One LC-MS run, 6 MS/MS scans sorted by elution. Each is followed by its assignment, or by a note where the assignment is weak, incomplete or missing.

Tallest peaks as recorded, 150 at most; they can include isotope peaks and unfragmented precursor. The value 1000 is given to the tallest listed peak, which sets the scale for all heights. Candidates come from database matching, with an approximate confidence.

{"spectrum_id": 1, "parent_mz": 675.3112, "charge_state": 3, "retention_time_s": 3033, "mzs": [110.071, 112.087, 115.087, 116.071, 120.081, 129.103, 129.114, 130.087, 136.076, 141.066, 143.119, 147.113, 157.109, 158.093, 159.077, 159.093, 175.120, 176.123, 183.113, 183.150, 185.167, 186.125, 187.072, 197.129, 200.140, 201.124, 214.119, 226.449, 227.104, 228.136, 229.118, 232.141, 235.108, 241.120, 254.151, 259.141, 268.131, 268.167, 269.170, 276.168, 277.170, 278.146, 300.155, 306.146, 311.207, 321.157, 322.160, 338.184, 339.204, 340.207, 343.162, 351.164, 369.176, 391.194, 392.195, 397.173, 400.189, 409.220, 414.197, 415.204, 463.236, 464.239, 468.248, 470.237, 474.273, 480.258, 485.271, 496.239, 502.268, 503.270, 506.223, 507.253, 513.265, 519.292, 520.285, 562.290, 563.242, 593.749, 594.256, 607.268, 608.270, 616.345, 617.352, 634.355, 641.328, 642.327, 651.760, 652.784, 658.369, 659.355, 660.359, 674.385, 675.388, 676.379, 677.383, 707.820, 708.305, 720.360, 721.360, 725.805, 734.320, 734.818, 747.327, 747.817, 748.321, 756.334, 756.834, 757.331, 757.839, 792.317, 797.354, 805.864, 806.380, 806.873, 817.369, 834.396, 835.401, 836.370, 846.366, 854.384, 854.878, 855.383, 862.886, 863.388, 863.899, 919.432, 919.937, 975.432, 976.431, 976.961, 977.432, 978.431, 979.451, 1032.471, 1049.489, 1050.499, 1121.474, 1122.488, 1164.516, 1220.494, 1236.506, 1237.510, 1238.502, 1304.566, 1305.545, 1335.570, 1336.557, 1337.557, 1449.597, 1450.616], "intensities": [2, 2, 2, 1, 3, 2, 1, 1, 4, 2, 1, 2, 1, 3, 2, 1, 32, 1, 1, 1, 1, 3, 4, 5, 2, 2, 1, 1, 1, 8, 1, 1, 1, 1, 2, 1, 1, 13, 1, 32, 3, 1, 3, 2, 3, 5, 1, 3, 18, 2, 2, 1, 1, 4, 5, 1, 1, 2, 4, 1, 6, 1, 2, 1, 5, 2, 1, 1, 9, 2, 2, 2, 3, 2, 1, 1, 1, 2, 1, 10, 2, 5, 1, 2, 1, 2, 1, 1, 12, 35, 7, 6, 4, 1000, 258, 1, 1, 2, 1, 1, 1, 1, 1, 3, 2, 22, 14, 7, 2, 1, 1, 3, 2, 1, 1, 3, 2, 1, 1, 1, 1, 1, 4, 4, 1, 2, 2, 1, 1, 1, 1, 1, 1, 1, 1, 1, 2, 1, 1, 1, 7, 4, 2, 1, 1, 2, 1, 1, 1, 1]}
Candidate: ADLNVPLDDSQNITDDTR and a sodium ion in place of a proton (+21.982 Da), position not fixed by the fragments, probable, 90%
Explained peaks: 112.087 is R-NH3 immonium, 129.114 is R immonium, 157.109 is y1-H2O, 158.093 is y1-NH3, 159.077 is a2, 175.120 is y1, 176.123 is y1 13C, 186.125 is internal-NV-CO, 187.072 is b2, 197.129 is internal-VP, 200.140 is internal-LN-CO, 201.124 is internal-DL-CO, 214.119 is internal-NV, 228.136 is internal-LN, 229.118 is internal-DL, 259.141 is y2-NH3, 276.168 is y2, 277.170 is y2 13C, 300.155 is b3, 343.162 is internal-DLN, 391.194 is y3, 397.173 is b4-NH3, 414.197 is b4, 415.204 is b4 13C, 485.271 is a5, 496.239 is b5-NH3, 506.223 is y4, 513.265 is b5, 593.749 is y10++, 594.256 is y10++ 13C, 607.268 is y5, 608.270 is y5 13C, 707.820 is y12++, 720.360 is y6, 721.360 is y6 13C, 747.327 is y13-H2O++, 747.817 is y13-NH3++, 748.321 is y13-NH3++ 13C, 756.334 is y13++, 756.834 is y13++ 13C, 757.331 is y13++ 13C2, 757.839 is y13++ 13C3, 797.354 is y14-NH3++, 805.864 is y14++, 817.369 is y7-NH3, 834.396 is y7, 835.401 is y7 13C, 854.384 is y15-NH3++, 854.878 is y15-NH3++ 13C, 855.383 is y15-NH3++ 13C2, 862.886 is y15++, 863.388 is y15++ 13C, 919.432 is y16++, 919.937 is y16++ 13C, 975.432 is b9, 976.431 is b9 13C, 976.961 is y17++, 977.432 is b9 13C2, 1032.471 is y9-NH3, 1049.489 is y9, 1050.499 is y9 13C, 1304.566 is b12

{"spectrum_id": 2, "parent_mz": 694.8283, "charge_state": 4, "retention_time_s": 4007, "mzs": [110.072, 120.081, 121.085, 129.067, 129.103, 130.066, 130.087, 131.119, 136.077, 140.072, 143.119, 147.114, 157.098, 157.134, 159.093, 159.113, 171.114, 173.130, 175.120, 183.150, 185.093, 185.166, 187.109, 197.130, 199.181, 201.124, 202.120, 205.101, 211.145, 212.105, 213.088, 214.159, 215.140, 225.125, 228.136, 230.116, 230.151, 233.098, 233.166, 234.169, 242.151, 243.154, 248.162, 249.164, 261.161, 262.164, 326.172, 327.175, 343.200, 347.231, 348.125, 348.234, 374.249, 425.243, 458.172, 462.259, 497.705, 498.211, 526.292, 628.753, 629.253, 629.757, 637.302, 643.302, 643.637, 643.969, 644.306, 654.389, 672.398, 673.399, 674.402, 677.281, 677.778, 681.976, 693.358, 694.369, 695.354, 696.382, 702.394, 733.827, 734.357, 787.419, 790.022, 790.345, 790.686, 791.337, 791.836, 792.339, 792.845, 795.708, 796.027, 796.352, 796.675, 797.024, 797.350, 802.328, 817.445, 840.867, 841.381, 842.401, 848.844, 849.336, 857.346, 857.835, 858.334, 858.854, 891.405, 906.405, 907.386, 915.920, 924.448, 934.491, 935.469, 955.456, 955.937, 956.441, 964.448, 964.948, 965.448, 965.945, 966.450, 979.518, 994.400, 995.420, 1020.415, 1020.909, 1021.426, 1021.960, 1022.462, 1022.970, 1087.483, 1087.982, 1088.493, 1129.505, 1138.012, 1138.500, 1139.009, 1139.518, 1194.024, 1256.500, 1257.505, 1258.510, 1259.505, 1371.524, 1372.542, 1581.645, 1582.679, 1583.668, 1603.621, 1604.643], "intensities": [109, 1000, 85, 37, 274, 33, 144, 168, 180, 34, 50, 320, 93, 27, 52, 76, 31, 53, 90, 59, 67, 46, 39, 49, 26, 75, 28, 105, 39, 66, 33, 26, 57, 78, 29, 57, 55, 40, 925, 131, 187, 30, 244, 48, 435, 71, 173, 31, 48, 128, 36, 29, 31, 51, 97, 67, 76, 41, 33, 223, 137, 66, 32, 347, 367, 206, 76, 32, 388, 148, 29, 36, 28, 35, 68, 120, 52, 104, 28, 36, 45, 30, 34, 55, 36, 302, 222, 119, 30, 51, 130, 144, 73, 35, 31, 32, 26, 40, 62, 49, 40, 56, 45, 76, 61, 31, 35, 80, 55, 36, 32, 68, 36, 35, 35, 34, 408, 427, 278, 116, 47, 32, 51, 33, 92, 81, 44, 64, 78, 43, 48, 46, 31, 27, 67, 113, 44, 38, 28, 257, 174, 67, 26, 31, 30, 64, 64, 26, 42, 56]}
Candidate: LFIQTMDPD[-18.0106]HEDRFDFDPLDVTK, outside chance, 35% or LFIQTMDPDHE[-18.0106]DRFDFDPLDVTK, outside chance, 20% or IFIQTMDPD[-18.0106]HEDRFDFDPLDVTK, outside chance, 10% or LFIQTMDPDHED[-18.0106]RFDFDPLDVTK, outside chance, 10%
Explained peaks, assuming the first: 110.072 is H immonium, 120.081 is F immonium, 121.085 is F immonium 13C, 129.103 is y1-H2O, 130.087 is y1-NH3, 147.114 is y1, 173.130 is internal-VT-CO, 183.150 is internal-PL-CO, 185.093 is internal-DP-CO, 201.124 is internal-VT, 202.120 is internal-QT-CO, 205.101 is internal-TM-CO, 211.145 is internal-PL, 212.105 is internal-QT-H2O, 213.088 is internal-DP, 230.116 is internal-QT, 230.151 is y2-H2O, 233.098 is internal-TM, 233.166 is a2, 234.169 is a2 13C, 242.151 is internal-IQ, 243.154 is internal-IQ 13C, 248.162 is y2, 249.164 is y2 13C, 261.161 is b2, 262.164 is b2 13C, 326.172 is internal-DPL, 327.175 is internal-DPL 13C, 343.200 is internal-IQT, 347.231 is y3, 348.125 is internal-TMD, 348.234 is y3 13C, 374.249 is b3, 425.243 is internal-PLDV, 462.259 is y4, 526.292 is internal-PLDVT, 643.302 is y16+++, 643.637 is y16+++ 13C, 643.969 is y16+++ 13C2, 644.306 is y16+++ 13C3, 654.389 is y6-H2O, 672.398 is y6, 673.399 is y6 13C, 674.402 is y6 13C2, 734.357 is y12++, 787.419 is y7, 915.920 is y15++, 934.491 is y8, 955.456 is y16-H2O++, 955.937 is y16-NH3++, 956.441 is y16-NH3++ 13C, 964.448 is y16++, 964.948 is y16++ 13C, 965.448 is y16++ 13C2, 965.945 is y16++ 13C3, 1021.960 is y17++, 1022.462 is y17++ 13C, 1022.970 is y17++ 13C2, 1087.483 is y18++, 1087.982 is y18++ 13C, 1088.493 is y18++ 13C2, 1129.505 is y19-NH3++, 1138.012 is y19++

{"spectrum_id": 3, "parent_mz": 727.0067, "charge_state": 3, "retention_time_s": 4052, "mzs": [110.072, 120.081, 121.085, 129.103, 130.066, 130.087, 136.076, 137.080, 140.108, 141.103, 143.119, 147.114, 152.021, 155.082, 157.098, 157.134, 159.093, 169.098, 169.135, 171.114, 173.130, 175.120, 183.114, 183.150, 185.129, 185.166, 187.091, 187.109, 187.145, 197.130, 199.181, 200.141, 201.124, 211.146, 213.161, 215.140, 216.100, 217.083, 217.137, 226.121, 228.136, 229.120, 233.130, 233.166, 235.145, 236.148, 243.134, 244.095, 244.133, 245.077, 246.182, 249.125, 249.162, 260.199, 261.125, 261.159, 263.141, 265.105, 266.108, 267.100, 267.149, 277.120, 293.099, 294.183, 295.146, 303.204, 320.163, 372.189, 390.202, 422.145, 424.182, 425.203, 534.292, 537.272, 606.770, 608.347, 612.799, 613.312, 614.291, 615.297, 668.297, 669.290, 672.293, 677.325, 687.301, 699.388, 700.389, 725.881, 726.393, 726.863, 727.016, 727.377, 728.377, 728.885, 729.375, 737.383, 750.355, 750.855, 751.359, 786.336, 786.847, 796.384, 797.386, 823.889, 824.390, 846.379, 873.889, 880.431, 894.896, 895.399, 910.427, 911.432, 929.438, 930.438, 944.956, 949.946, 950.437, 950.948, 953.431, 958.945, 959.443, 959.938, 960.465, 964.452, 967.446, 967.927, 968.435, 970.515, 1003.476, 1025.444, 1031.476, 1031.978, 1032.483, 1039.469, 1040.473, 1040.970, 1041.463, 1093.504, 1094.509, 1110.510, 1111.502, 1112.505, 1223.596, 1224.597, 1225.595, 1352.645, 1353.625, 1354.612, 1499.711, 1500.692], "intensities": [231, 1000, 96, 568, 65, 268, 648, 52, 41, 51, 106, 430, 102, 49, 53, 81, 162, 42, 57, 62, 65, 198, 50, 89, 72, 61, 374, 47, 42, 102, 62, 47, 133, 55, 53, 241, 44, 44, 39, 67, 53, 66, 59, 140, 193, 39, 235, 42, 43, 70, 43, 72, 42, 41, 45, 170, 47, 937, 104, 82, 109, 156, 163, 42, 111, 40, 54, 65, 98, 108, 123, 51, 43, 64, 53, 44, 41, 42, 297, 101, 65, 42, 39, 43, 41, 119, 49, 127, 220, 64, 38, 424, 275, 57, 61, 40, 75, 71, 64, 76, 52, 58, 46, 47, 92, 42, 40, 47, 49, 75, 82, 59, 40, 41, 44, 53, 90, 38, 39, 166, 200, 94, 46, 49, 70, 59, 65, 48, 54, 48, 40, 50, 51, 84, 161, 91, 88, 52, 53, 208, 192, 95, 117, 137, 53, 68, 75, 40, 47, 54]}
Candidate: VYGLNEIQAGEMVEFASGVK, carrying a calcium ion in place of two protons (+37.947 Da) at an undetermined site, uncertain, 40%
Explained peaks: 120.081 is F immonium, 121.085 is F immonium 13C, 129.103 is y1-H2O, 130.087 is y1-NH3, 136.076 is Y immonium, 137.080 is Y immonium 13C, 147.114 is y1, 187.109 is y4-NH3++, 216.100 is internal-ASG, 235.145 is a2, 236.148 is a2 13C, 246.182 is y2, 263.141 is b2, 303.204 is y3, 320.163 is b3, 608.347 is y6, 612.799 is y12++, 737.383 is y7, 873.889 is y16++, 930.438 is y17++, 949.946 is y18-H2O++, 950.437 is y18-NH3++, 958.945 is y18++, 959.443 is y18++ 13C, 959.938 is y18++ 13C2, 1031.476 is y19-H2O++, 1031.978 is y19-H2O++ 13C, 1032.483 is y19-H2O++ 13C2, 1040.473 is y19++, 1040.970 is y19++ 13C, 1041.463 is y19++ 13C2, 1224.597 is y12, 1225.595 is y12 13C, 1352.645 is y13

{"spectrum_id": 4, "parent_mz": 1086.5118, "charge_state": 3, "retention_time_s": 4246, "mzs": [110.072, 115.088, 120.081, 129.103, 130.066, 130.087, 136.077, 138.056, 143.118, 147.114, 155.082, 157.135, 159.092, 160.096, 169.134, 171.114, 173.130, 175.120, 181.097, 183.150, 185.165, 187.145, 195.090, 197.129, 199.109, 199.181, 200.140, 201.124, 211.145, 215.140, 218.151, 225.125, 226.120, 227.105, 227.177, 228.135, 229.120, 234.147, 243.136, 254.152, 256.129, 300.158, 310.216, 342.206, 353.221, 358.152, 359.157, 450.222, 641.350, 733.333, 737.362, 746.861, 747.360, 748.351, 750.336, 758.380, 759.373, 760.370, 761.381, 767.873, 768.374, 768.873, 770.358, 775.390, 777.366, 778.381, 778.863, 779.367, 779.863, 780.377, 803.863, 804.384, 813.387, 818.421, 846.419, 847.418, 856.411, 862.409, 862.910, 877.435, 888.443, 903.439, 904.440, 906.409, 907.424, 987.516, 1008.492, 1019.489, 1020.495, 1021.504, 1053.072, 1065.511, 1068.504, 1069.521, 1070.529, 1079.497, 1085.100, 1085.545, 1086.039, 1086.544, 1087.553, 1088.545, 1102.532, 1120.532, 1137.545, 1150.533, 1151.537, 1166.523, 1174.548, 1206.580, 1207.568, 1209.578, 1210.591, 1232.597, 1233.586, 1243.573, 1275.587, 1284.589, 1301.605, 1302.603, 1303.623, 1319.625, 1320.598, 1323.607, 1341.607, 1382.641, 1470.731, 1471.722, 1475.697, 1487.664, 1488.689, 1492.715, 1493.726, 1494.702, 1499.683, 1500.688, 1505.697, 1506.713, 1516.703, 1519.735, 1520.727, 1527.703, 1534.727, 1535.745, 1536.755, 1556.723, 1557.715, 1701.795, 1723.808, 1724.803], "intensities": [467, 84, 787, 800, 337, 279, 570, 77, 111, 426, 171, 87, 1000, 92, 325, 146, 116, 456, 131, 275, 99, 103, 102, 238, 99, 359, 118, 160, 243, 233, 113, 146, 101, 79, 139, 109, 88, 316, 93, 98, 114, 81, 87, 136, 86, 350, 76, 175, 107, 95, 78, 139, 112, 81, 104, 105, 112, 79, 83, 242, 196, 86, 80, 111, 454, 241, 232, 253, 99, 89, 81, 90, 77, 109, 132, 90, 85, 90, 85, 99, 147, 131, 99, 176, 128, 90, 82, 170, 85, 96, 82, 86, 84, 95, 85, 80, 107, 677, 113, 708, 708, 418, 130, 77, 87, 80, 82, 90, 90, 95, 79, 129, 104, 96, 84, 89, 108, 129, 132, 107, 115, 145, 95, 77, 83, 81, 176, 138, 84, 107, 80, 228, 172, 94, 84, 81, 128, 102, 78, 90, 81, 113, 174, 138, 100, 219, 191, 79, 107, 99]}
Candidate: unidentified

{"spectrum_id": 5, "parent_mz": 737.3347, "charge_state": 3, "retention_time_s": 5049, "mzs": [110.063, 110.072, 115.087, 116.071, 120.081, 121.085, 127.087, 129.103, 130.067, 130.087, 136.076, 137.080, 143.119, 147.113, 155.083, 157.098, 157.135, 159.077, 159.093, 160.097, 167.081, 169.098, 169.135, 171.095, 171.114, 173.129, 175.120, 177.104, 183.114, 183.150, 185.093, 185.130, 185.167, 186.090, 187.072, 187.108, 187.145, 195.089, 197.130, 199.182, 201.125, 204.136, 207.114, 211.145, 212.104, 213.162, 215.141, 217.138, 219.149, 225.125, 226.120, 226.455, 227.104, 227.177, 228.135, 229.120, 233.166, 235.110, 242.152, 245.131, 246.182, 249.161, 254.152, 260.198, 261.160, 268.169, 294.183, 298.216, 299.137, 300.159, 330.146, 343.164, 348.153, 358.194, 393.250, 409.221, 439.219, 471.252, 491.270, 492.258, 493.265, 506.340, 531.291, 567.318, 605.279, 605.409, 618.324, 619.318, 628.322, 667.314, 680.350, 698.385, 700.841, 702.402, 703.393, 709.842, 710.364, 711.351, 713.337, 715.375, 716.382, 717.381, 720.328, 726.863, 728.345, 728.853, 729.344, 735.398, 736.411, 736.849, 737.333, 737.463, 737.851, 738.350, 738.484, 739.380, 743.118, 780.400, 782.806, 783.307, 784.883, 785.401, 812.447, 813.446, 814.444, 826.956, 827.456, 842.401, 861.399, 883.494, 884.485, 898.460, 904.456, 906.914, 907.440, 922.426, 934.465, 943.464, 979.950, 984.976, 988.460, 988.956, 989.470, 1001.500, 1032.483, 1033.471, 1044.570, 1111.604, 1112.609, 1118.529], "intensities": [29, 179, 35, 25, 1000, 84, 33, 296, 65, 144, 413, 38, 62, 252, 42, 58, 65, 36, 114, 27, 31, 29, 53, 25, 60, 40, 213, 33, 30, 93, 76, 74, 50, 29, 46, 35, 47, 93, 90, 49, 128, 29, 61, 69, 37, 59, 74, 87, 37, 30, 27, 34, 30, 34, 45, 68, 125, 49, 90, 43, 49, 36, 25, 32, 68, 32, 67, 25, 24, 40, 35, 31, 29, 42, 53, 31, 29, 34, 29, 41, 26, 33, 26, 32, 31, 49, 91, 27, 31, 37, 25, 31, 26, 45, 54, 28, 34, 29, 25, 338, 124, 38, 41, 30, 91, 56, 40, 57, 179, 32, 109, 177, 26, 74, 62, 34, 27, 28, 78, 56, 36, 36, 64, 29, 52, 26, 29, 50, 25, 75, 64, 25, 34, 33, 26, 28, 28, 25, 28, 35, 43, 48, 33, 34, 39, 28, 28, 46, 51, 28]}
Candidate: no reliable match

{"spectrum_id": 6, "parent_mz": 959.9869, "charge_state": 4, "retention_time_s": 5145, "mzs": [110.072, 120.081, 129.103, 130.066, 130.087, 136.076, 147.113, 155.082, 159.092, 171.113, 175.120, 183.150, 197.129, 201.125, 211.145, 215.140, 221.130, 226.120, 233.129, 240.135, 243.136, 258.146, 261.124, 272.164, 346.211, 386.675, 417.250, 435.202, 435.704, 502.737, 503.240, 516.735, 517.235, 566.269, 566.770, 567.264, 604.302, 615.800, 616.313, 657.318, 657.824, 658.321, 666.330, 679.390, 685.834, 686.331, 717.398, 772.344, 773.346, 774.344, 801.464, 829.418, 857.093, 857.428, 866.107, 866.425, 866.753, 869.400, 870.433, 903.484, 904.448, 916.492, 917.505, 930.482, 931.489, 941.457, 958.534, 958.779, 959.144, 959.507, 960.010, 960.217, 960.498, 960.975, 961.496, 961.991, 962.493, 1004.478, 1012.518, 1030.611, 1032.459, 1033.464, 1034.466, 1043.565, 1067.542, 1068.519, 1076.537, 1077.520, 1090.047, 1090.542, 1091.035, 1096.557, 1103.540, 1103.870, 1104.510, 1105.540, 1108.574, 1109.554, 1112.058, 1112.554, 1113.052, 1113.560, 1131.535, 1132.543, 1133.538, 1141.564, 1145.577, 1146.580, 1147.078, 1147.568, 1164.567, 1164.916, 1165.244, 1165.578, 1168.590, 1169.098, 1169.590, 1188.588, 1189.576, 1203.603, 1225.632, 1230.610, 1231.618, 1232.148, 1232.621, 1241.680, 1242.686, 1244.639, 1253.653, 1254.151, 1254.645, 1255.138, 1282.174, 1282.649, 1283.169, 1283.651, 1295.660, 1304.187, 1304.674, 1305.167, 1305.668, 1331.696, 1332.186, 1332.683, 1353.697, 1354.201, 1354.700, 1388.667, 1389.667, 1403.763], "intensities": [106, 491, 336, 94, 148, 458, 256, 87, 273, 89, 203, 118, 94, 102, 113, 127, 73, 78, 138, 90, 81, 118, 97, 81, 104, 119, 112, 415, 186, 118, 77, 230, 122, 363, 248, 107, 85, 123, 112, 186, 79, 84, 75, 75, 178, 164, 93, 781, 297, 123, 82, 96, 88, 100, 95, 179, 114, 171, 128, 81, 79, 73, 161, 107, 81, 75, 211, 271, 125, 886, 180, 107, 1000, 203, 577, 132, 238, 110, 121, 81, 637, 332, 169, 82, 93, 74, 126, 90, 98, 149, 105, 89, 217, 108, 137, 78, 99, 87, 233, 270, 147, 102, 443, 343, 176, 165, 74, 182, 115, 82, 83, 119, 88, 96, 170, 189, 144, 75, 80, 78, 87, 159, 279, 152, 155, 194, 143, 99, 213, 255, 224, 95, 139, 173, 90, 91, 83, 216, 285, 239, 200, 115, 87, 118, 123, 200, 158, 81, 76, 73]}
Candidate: RPASNMDPYVVTGLLAETTILWEPTLEAEALAAQK with a potassium ion in place of a proton (+37.956 Da); the site is not settled, probable, 90%
Explained peaks: 129.103 is y1-H2O, 130.087 is y1-NH3, 136.076 is Y immonium, 147.113 is y1, 159.092 is W immonium, 171.113 is internal-GL, 197.129 is internal-TI-H2O, 201.125 is internal-VT, 215.140 is internal-TI, 233.129 is internal-PY-CO, 243.136 is internal-LE, 258.146 is y2-NH3, 261.124 is internal-PY, 272.164 is internal-TGL, 346.211 is y3, 386.675 is b7++, 417.250 is y4, 435.202 is b8++, 435.704 is b8++ 13C, 516.735 is b9++, 517.235 is b9++ 13C, 566.269 is b10++, 566.770 is b10++ 13C, 615.800 is b11++, 657.318 is b6, 658.321 is b6 13C, 666.330 is b12++, 685.834 is b13-H2O++, 686.331 is b13-H2O++ 13C, 772.344 is b7, 773.346 is b7 13C, 774.344 is b7 13C2, 869.400 is b8, 930.482 is y9, 931.489 is y9 13C, 1032.459 is b9, 1033.464 is b9 13C, 1034.466 is b9 13C2, 1043.565 is y10, 1067.542 is y19-H2O++, 1076.537 is y19++, 1103.540 is y20-NH3++, 1112.058 is y20++, 1112.554 is y20++ 13C, 1113.052 is y20++ 13C2, 1113.560 is y20++ 13C3, 1131.535 is b10, 1132.543 is b10 13C, 1133.538 is b10 13C2, 1168.590 is y21++, 1169.098 is y21++ 13C, 1169.590 is y21++ 13C2, 1230.610 is b11, 1241.680 is y12, 1242.686 is y12 13C, 1244.639 is y23-H2O++, 1253.653 is y23++, 1254.151 is y23++ 13C, 1254.645 is y23++ 13C2, 1255.138 is y23++ 13C3, 1295.660 is y24-NH3++, 1304.187 is y24++, 1353.697 is y25++, 1354.201 is y25++ 13C, 1354.700 is y25++ 13C2, 1388.667 is b13, 1389.667 is b13 13C

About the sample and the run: Proteolysis: trypsin. Fragmented using HCD.